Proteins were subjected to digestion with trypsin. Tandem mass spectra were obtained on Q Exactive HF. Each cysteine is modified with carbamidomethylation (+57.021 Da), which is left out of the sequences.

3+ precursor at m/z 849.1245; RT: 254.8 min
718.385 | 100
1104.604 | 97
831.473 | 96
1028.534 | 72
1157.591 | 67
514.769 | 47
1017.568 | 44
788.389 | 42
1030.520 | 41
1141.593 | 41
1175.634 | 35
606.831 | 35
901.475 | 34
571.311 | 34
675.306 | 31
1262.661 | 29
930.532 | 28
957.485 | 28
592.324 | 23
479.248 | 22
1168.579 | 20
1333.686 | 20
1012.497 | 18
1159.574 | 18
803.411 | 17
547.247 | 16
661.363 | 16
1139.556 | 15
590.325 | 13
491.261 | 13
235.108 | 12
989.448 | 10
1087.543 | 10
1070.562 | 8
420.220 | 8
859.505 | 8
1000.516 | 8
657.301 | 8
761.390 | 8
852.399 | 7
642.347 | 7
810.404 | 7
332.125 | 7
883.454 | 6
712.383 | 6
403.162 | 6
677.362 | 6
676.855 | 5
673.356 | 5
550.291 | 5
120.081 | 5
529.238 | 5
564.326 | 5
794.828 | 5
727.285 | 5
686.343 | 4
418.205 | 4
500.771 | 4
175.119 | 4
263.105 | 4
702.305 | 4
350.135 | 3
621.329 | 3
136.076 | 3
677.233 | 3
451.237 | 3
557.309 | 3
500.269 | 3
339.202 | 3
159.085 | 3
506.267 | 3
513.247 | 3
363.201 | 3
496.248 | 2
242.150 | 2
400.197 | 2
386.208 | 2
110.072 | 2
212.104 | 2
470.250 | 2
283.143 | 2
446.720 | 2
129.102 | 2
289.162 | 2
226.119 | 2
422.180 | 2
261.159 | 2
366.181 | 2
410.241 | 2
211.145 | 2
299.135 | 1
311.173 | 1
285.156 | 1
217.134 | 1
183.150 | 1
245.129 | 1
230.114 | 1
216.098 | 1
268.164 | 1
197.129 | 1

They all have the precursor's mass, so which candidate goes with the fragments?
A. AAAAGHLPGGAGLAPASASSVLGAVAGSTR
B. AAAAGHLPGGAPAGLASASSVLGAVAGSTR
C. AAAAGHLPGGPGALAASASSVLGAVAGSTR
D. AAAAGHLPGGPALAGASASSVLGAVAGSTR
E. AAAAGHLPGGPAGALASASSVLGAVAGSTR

AAAAGHLPGGPGALAASASSVLGAVAGSTR (C). b and y ions with a match: 19 for A, 20 for B, 25 for C, 19 for D and 22 for E.

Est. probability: 99%
Peak annotations: [(175.12, "y1 +R"), (363.20, "y3 +ST"), (420.22, "y4 +G"), (491.26, "y5 +A"), (590.33, "y6 +V"), (661.36, "y7 +A"), (718.39, "y8 +G"), (831.47, "y9 +L"), (930.53, "y10 +V"), (1017.57, "y11 +S"), (1104.60, "y12 +S"), (1175.63, "y13 +A"), (1262.66, "y14 +S"), (1333.69, "y15 +A"), (285.16, "b4"), (592.32, "b7 +GHL"), (803.41, "b10 +PGG"), (957.49, "b12 +PG"), (479.25, "b12²⁺"), (1028.53, "b13 +A"), (514.77, "b13²⁺"), (1141.59, "b14 +L"), (571.31, "b14²⁺"), (606.83, "b15²⁺ +A"), (642.35, "b16²⁺ +A"), (500.77, "y11-NH3²⁺"), (470.25, "b12-H2O²⁺"), (676.86, "b17-H2O²⁺"), (712.38, "b18-H2O²⁺"), (564.33, "a7"), (183.15, "internal-LP-CO"), (211.15, "internal-LP"), (212.10, "internal-PGG"), (216.10, "internal-AGS"), (226.12, "internal-PGA"), (230.11, "internal-AAS"), (242.15, "internal-GAL"), (268.16, "internal-LPG"), (283.14, "internal-GPGA"), (339.20, "internal-PGAL"), (366.18, "internal-PGGPG"), (410.24, "internal-PGALA"), (110.07, "Imm-H"), (677.36, "b17-H2O²⁺ 13C")]